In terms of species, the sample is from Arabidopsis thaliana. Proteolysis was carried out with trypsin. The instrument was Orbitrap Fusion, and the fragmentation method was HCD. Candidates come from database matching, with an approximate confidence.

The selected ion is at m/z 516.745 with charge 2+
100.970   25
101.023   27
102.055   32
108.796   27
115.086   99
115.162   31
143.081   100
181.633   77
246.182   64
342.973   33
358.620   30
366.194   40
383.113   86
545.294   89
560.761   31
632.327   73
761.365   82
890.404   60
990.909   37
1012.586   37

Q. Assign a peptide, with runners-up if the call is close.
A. AAEESPSDVK 99%

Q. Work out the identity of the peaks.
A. immonium E 102.055; a2 115.086; b2 143.081; y2 246.182; y5 545.294; y6 632.327; y7 761.365; y8 890.404

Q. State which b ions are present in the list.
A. b2.

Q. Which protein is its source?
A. Protein FATTY ACID EXPORT 3, chloroplastic (FAX3, Q9ZVH7), residues 175 to 184; the same sequence is also encoded elsewhere (other genes: 2).